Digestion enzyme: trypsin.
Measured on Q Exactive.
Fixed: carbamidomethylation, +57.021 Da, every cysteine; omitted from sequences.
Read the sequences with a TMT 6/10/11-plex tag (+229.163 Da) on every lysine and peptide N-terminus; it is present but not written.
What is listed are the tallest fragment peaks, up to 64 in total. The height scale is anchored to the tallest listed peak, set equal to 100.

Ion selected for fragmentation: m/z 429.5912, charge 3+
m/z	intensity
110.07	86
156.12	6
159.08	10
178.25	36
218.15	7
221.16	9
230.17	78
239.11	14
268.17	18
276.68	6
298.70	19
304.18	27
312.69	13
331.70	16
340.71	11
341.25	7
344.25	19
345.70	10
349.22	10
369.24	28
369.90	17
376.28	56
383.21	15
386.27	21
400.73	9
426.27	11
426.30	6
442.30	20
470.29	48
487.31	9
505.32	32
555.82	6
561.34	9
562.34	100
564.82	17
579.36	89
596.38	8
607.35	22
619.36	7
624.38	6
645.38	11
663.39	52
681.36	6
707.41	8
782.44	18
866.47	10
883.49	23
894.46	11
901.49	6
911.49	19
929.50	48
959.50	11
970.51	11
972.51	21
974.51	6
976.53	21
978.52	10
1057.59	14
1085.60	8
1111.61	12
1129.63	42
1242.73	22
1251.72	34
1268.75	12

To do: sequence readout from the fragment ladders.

Precursor m/z = 429.5912, charge = 3+, neutral mass = 1285.752 Da.

y series from the C-terminal end, starting value H2O + H+ (19.018):
y1 376.28: +357.26 = K(+229.16)
y2 505.32: +129.04 = E
y3 562.34: +57.02 = G
y4 663.39: +101.05 = T
y6 901.49: +238.10 = a gap that could be H + T
Remaining mass between the last y ion and MH+: 385.27 = R with the terminal +229.16

From the N-terminus, the b series, with one proton (1.007) as its origin:
b1 386.27: +385.26 = R with the terminal +229.16
b3 624.38: +238.11 = a gap that could be H + T
b5 782.44: +158.06 = a gap that could be A + S, or G + T
b6 911.49: +129.05 = E
Remaining mass between the last b ion and MH+ - H2O: 357.26 = K(+229.16)

Result: R{238.11}TGEK, incomplete where a mass is shown.

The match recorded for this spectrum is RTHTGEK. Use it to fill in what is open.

238.11: TH, 238.107 by calculation
The whole peptide comes to 1285.751 Da, against 1285.752 measured.

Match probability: 0.99
Peak labels:
m/z 562.34: y3
m/z 110.07: imm H
m/z 230.17: cleaved tag
m/z 376.28: y1
m/z 663.39: y4
m/z 470.29: b2-NH3
m/z 505.32: y2
m/z 304.18: b3-NH3^2
m/z 883.49: a6
m/z 607.35: b3-NH3
m/z 386.27: b1
m/z 911.49: b6
m/z 782.44: b5
m/z 383.21: b5-NH3^2
m/z 239.11: internal TH
m/z 312.69: b3^2
m/z 645.38: y4-H2O
m/z 894.46: b6-NH3
m/z 159.08: internal TG
m/z 400.73: y5^2
m/z 596.38: a3
m/z 707.41: b4-H2O
m/z 624.38: b3
m/z 901.49: y6